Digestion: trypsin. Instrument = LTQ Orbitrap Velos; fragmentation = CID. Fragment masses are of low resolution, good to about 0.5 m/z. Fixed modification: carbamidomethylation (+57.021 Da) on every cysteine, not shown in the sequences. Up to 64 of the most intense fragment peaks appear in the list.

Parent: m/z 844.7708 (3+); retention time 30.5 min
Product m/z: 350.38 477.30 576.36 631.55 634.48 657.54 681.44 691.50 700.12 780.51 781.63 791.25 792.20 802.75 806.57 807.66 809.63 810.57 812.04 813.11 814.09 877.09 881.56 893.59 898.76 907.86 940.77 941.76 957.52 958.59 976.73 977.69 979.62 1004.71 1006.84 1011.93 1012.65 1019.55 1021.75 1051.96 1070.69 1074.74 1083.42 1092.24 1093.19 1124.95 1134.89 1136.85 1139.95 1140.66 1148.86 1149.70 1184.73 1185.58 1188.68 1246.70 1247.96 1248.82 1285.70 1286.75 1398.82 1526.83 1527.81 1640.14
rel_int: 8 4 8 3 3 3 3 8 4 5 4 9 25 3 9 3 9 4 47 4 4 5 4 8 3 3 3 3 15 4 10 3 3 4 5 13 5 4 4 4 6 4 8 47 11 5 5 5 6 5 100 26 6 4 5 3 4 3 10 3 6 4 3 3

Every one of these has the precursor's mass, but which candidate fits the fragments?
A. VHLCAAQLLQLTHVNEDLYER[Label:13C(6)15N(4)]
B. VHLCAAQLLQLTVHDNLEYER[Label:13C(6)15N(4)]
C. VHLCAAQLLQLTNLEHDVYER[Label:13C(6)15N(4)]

Result: C, VHLCAAQLLQLTNLEHDVYER[Label:13C(6)15N(4)].

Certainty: confident
Marked peaks: [(1148.86, "y19^2"), (1092.24, "y18^2"), (957.52, "y7"), (1011.93, "y17^2"), (976.73, "y16^2"), (1285.70, "y10"), (691.50, "y5"), (1083.42, "y18-H2O^2"), (350.38, "b3"), (576.36, "y4"), (893.59, "b8"), (1070.69, "y8"), (1184.73, "y9"), (1398.82, "y11"), (780.51, "b7"), (877.09, "y14^2"), (1526.83, "y12"), (477.30, "y3"), (1247.96, "b11"), (958.59, "y7+i"), (700.12, "y11^2"), (1185.58, "y9+i"), (1286.75, "y10+i"), (1248.82, "b11+i"), (1527.81, "y12+i")]